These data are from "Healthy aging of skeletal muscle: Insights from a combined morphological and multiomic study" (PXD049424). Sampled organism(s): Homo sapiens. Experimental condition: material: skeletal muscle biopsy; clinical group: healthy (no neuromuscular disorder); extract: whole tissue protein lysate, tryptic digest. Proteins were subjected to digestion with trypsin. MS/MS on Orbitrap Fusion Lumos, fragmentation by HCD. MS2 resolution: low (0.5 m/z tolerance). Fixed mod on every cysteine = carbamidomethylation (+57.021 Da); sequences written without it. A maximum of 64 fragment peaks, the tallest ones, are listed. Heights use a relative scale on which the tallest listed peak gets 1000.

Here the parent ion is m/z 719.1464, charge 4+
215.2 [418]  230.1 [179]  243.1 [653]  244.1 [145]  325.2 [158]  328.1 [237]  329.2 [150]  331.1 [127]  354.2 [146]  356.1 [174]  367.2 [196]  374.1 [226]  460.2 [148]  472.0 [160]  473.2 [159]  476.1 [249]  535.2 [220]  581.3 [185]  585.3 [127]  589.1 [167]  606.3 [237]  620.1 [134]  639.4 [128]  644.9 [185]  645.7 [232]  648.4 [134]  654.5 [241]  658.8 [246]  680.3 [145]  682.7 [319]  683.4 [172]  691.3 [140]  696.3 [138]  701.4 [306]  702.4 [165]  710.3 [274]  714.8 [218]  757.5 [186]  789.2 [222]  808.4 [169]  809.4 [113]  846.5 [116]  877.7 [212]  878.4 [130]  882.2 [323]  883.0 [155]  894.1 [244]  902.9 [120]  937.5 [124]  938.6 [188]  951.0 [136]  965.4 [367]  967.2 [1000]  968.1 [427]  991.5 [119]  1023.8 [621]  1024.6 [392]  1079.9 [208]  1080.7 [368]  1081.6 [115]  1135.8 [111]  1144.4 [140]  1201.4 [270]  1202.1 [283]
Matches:
- IETQNQLLGIADRLEAGLEQVHLALK at M+1 [50%]
- IETQ(deam)NQLLGIADRLEAGLEQVHLALK [15%]
- IETQN(deam)QLLGIADRLEAGLEQVHLALK [10%]
- IETQNQ(deam)LLGIADRLEAGLEQVHLALK [5%]
- other [20%]
Assignments (top candidate):
215.2 [418] [a2]  230.1 [179] [?]  243.1 [653] [b2]  244.1 [145] [?]  325.2 [158] [?]  328.1 [237] [?]  329.2 [150] [?]  331.1 [127] [y3]  354.2 [146] [?]  356.1 [174] [?]  367.2 [196] [?]  374.1 [226] [?]  460.2 [148] [?]  472.0 [160] [?]  473.2 [159] [?]  476.1 [249] [?]  535.2 [220] [?]  581.3 [185] [y5]  585.3 [127] [?]  589.1 [167] [?]  606.3 [237] [?]  620.1 [134] [?]  639.4 [128] [?]  644.9 [185] [?]  645.7 [232] [?]  648.4 [134] [?]  654.5 [241] [y12^2]  658.8 [246] [?]  680.3 [145] [y6]  682.7 [319] [?]  683.4 [172] [?]  691.3 [140] [?]  696.3 [138] [b6-H2O]  701.4 [306] [?]  702.4 [165] [?]  710.3 [274] [?]  714.8 [218] [?]  757.5 [186] [?]  789.2 [222] [y14^2]  808.4 [169] [y7]  809.4 [113] [y7 isotope]  846.5 [116] [y15^2]  877.7 [212] [y24^3]  878.4 [130] [?]  882.2 [323] [y16^2]  883.0 [155] [?]  894.1 [244] [?]  902.9 [120] [?]  937.5 [124] [y8]  938.6 [188] [y17^2]  951.0 [136] [?]  965.4 [367] [?]  967.2 [1000] [y18^2]  968.1 [427] [?]  991.5 [119] [?]  1023.8 [621] [y19^2]  1024.6 [392] [?]  1079.9 [208] [?]  1080.7 [368] [?]  1081.6 [115] [?]  1135.8 [111] [?]  1144.4 [140] [y21^2]  1201.4 [270] [y22^2]  1202.1 [283] [?]